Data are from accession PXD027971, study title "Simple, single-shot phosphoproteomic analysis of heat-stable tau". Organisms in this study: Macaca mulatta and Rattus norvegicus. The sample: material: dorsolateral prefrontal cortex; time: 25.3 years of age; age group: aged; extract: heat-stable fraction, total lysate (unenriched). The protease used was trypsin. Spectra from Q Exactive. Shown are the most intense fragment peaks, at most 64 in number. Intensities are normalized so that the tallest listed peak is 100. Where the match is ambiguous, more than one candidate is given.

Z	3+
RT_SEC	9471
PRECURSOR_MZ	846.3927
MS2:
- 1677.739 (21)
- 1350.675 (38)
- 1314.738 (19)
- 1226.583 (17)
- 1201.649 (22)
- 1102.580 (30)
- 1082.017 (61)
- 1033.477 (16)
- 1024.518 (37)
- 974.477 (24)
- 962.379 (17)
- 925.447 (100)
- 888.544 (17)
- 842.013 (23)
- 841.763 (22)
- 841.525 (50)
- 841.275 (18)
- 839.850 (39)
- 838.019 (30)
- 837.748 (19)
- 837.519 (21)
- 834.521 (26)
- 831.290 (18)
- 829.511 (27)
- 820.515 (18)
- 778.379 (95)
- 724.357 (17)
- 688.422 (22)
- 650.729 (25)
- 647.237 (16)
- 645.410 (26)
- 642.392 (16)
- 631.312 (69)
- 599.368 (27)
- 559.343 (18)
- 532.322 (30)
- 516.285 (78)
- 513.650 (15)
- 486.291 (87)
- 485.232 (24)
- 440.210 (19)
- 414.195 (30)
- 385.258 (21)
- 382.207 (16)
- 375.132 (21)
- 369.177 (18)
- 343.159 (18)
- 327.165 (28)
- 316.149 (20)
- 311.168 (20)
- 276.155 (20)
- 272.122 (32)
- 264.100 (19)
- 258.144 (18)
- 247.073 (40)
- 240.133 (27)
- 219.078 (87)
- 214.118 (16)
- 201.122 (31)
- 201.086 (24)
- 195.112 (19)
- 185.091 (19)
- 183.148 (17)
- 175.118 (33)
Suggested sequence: DMQPSMESDMALVKDMELPIEK
Posterior probability: 0.99
Runners-up: none close
Modified residues: none
Error: -0.3 ppm
Share of listed intensity explained: 27%
Bond coverage: 11 of 21
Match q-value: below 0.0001
Interpreted peaks: y2 (276.155) | y4 (486.291) | y5 (599.368) | y8 (974.477) | y9 (1102.580) | y10 (1201.649) | y11 (1314.738) | y18++ (1033.477) | y19++ (1082.017) | b2 (247.073) | b3 (375.132) | b15++ (839.850) | y2-H2O (258.144) | a2 (219.078)